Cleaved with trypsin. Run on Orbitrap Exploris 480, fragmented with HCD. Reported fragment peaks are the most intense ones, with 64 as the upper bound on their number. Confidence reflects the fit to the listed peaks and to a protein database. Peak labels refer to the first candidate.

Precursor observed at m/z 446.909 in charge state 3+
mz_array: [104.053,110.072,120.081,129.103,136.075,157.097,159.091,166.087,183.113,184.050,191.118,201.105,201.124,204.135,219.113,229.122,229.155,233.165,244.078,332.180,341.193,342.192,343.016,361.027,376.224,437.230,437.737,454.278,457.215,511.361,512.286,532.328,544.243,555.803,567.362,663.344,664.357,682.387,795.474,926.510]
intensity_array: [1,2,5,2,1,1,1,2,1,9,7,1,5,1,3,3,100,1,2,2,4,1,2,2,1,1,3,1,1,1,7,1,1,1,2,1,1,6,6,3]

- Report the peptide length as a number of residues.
  A total of 12 residues.

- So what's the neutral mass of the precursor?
  It is 1337.705 Da, since (m/z − 1.00728) × 3 gives that value.

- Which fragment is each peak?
  204.135 -> y2 +GK, 341.193 -> y3 +H, 454.278 -> y4 +I, 567.362 -> y5 +I, 682.387 -> y6 +D, 795.474 -> y7 +I, 926.510 -> y8 +M, 512.286 -> y9++ +P, 555.803 -> y10++ +S, 229.122 -> b2 +LD, 544.243 -> b5 +SPM, 129.103 -> y1-H2O, 201.124 -> a2, 457.215 -> PMID internal, 104.053 -> imm. M, 110.072 -> imm. H

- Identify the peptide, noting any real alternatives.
  LDSPMIDIIHGK
ID confidence: 0.99